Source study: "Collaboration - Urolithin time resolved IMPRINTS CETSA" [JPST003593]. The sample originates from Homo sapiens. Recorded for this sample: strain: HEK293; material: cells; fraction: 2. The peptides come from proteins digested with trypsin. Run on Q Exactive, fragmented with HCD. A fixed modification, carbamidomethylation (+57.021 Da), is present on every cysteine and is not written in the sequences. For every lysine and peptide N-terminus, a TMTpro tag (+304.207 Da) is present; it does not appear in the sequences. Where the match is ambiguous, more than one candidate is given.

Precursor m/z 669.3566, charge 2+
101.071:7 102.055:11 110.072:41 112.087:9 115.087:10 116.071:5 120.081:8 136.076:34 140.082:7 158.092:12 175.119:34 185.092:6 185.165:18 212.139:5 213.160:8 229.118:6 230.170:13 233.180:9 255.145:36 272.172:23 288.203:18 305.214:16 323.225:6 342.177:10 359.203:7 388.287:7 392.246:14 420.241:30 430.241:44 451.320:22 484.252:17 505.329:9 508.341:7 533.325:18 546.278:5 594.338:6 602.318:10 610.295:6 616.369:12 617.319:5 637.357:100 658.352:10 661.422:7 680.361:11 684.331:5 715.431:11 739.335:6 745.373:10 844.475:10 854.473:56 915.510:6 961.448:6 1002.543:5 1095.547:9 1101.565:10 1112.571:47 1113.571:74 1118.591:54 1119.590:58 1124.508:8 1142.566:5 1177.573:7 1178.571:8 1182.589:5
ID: DLM(+15.99)VEASPR
ID confidence: 0.99
Modified residues: oxidation on M3
Formula: C50[13C]7H97N13[15N]2O19S
Precursor error: +0.4 ppm
Explained intensity: 44%
Backbone bonds with an ion: 7 of 8
Precursor neutral mass: 1336.699 Da
Cleavage: one end was not made by the enzyme
Peaks accounted for:
637.36 → p-CH4SO^2+
854.47 → y8-CH4SO
430.24 → y4
255.15 → y2-NH3
175.12 → y1
420.24 → b1
272.17 → y2
533.33 → b2
305.21 → intact tag
392.25 → a1
158.09 → y1-NH3
680.36 → b3
102.06 → E immonium
715.43 → b4-CH4SO
844.48 → b5-CH4SO
658.35 → y6
342.18 → y3-NH3
505.33 → a2
112.09 → R-NH3 immonium
359.20 → y3
915.51 → b6-CH4SO
1002.54 → b7-CH4SO